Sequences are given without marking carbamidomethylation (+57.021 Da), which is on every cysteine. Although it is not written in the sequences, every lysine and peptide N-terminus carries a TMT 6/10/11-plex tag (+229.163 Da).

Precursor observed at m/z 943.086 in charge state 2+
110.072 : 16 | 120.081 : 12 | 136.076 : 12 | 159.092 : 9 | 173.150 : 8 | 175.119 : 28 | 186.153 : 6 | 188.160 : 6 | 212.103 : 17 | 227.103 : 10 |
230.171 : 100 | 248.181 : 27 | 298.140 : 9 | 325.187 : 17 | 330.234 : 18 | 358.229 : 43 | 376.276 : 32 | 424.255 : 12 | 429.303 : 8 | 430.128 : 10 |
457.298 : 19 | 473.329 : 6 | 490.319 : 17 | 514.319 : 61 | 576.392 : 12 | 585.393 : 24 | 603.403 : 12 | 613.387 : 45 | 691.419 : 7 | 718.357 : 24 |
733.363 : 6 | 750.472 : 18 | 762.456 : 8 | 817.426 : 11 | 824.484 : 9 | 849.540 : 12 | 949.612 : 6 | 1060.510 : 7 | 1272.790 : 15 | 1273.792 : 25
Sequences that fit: {"QVGVPNIVVFLNK": "99%"}
Matched intensity: 66%
Bond coverage: 10 of 12
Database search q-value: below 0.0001
Observed mass: 1884.157 Da
Residues the ladder does not order: P5-N6, I7-V8
Labelled peaks: 120.081 F immonium; 212.103 int(PN); 230.171 whole tag; 325.187 int(PNI); 330.234 a1; 358.229 b1; 376.276 y1; 424.255 int(VPNI); 429.303 a2; 457.298 b2; 490.319 y2; 514.319 b3; 585.393 y3-18; 603.403 y3; 613.387 b4; 750.472 y4; 824.484 b6; 849.540 y5; 1272.790 y9

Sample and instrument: Species of origin: Synechococcus elongatus PCC 7942 = FACHB-805. Recorded for this sample: strain: PCC 7942; method: TMT labelling, nanoLC-MS/MS Q Exactive HF-X, HCD DDA; mixed conditions: uninduced, 2 h induced, 4 h induced degron system (3 replicates each). Proteolysis: trypsin.